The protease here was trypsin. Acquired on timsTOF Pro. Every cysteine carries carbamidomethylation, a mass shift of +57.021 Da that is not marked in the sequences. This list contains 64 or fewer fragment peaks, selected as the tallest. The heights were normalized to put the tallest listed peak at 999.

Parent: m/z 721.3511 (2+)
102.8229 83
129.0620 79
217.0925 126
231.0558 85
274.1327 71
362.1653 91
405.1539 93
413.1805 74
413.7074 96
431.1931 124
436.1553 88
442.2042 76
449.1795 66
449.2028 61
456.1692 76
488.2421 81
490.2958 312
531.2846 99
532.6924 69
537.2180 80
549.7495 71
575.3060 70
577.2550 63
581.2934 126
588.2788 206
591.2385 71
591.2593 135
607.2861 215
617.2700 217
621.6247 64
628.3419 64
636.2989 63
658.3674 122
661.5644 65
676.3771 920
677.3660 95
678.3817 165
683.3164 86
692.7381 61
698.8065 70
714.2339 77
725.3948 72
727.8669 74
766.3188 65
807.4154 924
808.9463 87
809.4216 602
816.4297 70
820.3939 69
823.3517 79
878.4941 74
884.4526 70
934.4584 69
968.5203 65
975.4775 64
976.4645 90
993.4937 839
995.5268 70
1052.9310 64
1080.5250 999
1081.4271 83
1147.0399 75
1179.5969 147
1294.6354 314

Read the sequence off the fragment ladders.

The neutral mass of the precursor (m/z 721.3511, 2+) is 1440.688 Da.

y ladder, starting at 19.018 for water plus a proton, read from the C-terminus:
y ion 490.2958: +471.2780 = residues left unassigned
y ion 676.3771: +186.0813 = W
y ion 807.4154: +131.0383 = M
y ion 993.4937: +186.0783 = W
y ion 1080.5250: +87.0313 = S
y ion 1179.5969: +99.0719 = V
y ion 1294.6354: +115.0385 = D
The last y ion falls 147.06 short of MH+, which corresponds to F

b ions: N-terminus first, starting mass one proton (1.007):
b ion 362.1653: +361.1580 = residues left unassigned
b ion 449.2028: +87.0375 = S
b ion 766.3188: +317.1160 = possibly M + W

Sequence with mass gaps: FDVSWMW[471.2780 Da].

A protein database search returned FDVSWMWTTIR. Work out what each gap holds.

- TTIR: calculated 471.281, observed 471.2780
Total: 1440.686 Da calculated, 1440.688 Da from the precursor.

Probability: 0.99
Peak identities:
mz,ion
362.1653,b3
431.1931,b4-18
449.2028,b4
488.2421,y7-18(2+)
490.2958,y4
581.2934,y9-18(2+)
591.2385,internal SWMW
617.2700,b5-18
658.3674,y5-18
676.3771,y5
766.3188,b6
807.4154,y6
975.4775,y7-18
976.4645,y7-17
993.4937,y7
1080.5250,y8
1179.5969,y9
1294.6354,y10